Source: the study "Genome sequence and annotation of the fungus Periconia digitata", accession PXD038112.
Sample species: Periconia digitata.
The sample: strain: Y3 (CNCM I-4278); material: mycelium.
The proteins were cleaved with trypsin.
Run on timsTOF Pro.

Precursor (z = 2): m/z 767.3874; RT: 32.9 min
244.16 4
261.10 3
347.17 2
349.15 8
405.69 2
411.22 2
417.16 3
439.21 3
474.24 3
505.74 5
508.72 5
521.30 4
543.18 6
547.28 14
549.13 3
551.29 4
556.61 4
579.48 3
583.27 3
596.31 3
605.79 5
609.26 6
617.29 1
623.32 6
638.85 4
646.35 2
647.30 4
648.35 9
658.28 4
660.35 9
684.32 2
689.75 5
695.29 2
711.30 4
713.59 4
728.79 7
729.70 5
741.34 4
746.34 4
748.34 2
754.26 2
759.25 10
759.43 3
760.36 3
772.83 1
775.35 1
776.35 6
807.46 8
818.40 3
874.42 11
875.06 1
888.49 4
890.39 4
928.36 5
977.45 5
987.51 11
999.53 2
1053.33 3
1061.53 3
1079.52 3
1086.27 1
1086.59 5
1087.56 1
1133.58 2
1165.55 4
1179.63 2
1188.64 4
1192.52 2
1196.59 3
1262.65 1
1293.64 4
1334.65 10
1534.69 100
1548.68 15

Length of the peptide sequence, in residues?
Its length is 14 residues.

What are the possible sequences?
GYQVVLVEDAIGDR
Conf.: 99%

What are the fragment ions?
347.17 y_3 | 349.15 b_3 | 547.28 b_5 | 648.35 y_12-H2O++ | 759.43 b_7 | 775.35 y_7 | 874.42 y_8 | 888.49 b_8 | 987.51 y_9 | 1086.59 y_10

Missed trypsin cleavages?
Count: 0.

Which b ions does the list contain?
b3, b5, b7 and b8.

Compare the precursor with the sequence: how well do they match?
m/z (calc) = 767.3990; error = -15.1 ppm.